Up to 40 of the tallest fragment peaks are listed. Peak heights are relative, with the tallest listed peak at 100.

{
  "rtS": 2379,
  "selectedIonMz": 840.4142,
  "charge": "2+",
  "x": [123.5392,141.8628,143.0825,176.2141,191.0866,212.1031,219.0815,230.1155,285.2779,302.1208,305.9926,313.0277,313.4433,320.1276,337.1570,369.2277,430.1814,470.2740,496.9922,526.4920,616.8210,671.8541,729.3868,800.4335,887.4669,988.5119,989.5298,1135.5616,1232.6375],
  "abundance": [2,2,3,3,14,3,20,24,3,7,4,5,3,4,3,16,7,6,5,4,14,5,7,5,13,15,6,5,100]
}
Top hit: SMTQPFTSASATTPPR - secure
Molecular formula: C71H114N20O25S | Bonds covered: 9 of 15 | From protein: Ly6/PLAUR domain-containing protein 5 (LYPD5, Q6UWN5) | Protein's organism: Homo sapiens | Residues whose order the peaks leave open: S1-M2, P5-F6, S10-T12, P14-R16
Assignments: {"369.2277": "y3", "470.2740": "y4", "729.3868": "y7", "800.4335": "y8", "887.4669": "y9", "988.5119": "y10", "1232.6375": "y12", "616.8210": "y12^2+", "219.0815": "b2", "320.1276": "b3", "671.8541": "y13-H2O^2+", "302.1208": "b3-H2O", "430.1814": "b4-H2O", "191.0866": "a2", "212.1031": "TQ-H2O internal", "230.1155": "TQ internal"}

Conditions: Sample: Homo sapiens. Digestion protease: trypsin. Frag. method: HCD.